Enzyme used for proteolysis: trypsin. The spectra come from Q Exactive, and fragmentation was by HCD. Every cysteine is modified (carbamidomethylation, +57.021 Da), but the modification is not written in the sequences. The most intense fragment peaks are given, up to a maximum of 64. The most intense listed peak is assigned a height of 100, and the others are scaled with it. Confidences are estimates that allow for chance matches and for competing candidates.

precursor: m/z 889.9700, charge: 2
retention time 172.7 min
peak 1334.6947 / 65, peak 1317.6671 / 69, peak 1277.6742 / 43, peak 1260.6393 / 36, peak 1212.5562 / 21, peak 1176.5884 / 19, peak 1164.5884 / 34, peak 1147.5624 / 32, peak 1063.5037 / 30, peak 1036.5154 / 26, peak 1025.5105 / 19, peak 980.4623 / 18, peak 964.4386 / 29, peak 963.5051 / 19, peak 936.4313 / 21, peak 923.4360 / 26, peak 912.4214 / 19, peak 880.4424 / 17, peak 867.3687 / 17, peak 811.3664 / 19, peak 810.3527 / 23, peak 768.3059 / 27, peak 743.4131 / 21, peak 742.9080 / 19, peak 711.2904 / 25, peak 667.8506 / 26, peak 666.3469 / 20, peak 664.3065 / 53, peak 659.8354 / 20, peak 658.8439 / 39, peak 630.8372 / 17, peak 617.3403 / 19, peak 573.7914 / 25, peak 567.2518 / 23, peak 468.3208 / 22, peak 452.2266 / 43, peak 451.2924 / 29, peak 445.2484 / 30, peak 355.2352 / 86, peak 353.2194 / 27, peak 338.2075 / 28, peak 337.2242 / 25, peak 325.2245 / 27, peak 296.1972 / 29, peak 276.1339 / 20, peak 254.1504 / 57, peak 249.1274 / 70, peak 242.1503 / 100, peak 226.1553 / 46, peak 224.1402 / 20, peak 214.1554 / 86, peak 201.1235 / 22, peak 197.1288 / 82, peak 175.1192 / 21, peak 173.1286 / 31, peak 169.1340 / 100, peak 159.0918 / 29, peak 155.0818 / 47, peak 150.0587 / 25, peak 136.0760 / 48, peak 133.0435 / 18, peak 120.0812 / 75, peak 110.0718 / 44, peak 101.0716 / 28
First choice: QLILVGDHCQLGPVVM
Assignment confidence: 0.99
Modifications: only the fixed ones | Calculated mass: 1777.9219 Da | Cleavages seen: 10 of 15 | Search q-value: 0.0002 | Neutral mass: 1777.925 Da | Specificity: one end was not made by the enzyme | Order not fixed by the main ion series: Q1-L2, G6-C9, P13-V14
What each peak is:
y1	150.0587
y2	249.1274
y4	445.2484
y7	743.4131
y11	1212.5562
b2	242.1503
b3	355.2352
b4	468.3208
b10	1164.5884
b11	1277.6742
b12	1334.6947
b12²⁺	667.8506
b2-H2O	224.1402
b3-H2O	337.2242
b3-NH3	338.2075
b4-NH3	451.2924
b10-NH3	1147.5624
b10-H2O²⁺	573.7914
b11-NH3	1260.6393
b12-NH3	1317.6671
b12-H2O²⁺	658.8439
a1	101.0716
a2	214.1554
internal GP	155.0818
internal PV-CO	169.1340
internal PV	197.1288
internal GPV	254.1504
internal PVV	296.1972
internal GPVV	353.2194
H immonium	110.0718
C(cam) immonium	133.0435